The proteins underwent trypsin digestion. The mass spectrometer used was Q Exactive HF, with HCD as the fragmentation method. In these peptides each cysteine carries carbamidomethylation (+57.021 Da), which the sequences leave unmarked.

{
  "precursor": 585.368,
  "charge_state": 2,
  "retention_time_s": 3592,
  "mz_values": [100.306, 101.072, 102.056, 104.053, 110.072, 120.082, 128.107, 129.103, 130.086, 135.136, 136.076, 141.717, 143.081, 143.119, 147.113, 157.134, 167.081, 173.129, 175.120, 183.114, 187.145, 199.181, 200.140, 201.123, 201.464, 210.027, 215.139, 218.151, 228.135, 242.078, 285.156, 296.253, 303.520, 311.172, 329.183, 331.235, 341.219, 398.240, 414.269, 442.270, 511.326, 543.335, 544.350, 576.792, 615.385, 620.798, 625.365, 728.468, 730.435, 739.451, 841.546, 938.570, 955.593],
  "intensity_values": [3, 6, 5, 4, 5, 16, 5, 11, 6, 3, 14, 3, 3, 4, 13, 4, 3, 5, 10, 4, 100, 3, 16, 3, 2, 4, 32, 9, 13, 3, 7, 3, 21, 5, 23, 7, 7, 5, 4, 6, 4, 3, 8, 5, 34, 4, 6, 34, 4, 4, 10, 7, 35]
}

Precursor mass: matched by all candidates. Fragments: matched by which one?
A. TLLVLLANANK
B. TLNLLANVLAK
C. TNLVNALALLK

TLNLLANVLAK, choice B. Per candidate, the matched b and y ions number 3 for A, 11 for B and 3 for C.

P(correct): 99%
Assignments: y1-H2O at 129.103 | y1-NH3 at 130.086 | y1 at 147.113 | a2 at 187.145 | y2-H2O at 200.140 | y2-NH3 at 201.123 | b2 at 215.139 | y2 at 218.151 | internal LN at 228.135 | internal ANV at 285.156 | b3-H2O at 311.172 | b3 at 329.183 | y3 at 331.235 | internal LNL at 341.219 | internal LANV at 398.240 | a4 at 414.269 | b4 at 442.270 | y5 at 544.350 | y6 at 615.385 | y7 at 728.468 | y8 at 841.546 | y9-NH3 at 938.570 | y9 at 955.593